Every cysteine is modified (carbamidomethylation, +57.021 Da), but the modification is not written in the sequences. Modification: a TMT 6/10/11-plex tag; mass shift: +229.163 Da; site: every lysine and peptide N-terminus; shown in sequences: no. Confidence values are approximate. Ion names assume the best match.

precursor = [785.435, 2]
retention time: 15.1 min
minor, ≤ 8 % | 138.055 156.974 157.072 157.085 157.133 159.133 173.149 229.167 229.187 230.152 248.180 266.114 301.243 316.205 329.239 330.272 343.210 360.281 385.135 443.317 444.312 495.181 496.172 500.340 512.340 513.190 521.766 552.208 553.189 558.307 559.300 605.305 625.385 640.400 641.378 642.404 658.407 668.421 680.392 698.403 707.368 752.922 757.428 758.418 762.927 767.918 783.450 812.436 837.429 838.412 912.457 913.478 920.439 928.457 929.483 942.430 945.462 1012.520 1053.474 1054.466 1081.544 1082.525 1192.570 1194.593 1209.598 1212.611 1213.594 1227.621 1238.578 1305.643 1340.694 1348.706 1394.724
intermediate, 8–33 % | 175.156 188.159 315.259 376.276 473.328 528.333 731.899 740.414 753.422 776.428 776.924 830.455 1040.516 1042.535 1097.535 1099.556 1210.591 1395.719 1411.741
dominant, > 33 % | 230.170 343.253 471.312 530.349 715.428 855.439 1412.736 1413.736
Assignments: 376.276 y1 +K; 473.328 y2 +P; 530.349 y3 +G; 658.407 y4 +Q; 715.428 y5 +G; 830.455 y6 +N(deam); 1042.535 y8 +PD; 521.766 y8++; 1099.556 y9 +G; 1227.621 y10 +Q; 343.253 b1 +L; 471.312 b2 +Q; 528.333 b3 +G; 625.385 b4 +P; 740.414 b5 +D; 855.439 b6 +N(deam); 912.457 b7 +G; 1040.516 b8 +Q; 1097.535 b9 +G; 1194.593 b10 +P; 512.340 y3-H2O; 640.400 y4-H2O; 641.378 y4-NH3; 698.403 y5-NH3; 928.457 y7-NH3; 1081.544 y9-H2O; 1082.525 y9-NH3; 1209.598 y10-H2O; 1210.591 y10-NH3; 605.305 y10-H2O++; 837.429 b6-H2O; 838.412 b6-NH3; 315.259 a1; 443.317 a2; 500.340 a3; 1012.520 a8; 776.428 precursor-H2O++; 776.924 precursor-NH3++; 385.135 int GPDN(deam); 513.190 int PDN(deam)GQ; 230.170 whole tag
Rank 1: LQGPDN(deam)GQGPK
Conf.: 99%
Not ruled out: none
Modified residues: deamidation on N6 | Calculated monoisotopic mass: 1568.8564 Da | Share of listed intensity explained: 73% | Cleavages seen: 10 of 10 | Order taken from the database: none

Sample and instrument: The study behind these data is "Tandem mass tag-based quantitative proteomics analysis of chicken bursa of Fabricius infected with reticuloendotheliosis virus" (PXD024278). Source organism: Gallus gallus. Sample details: strain: specific-pathogen-free chicken; material: bursa of Fabricius; fraction: 5. Proteins were subjected to digestion with trypsin. Instrument used: Q Exactive Plus. Fragmentation used: HCD.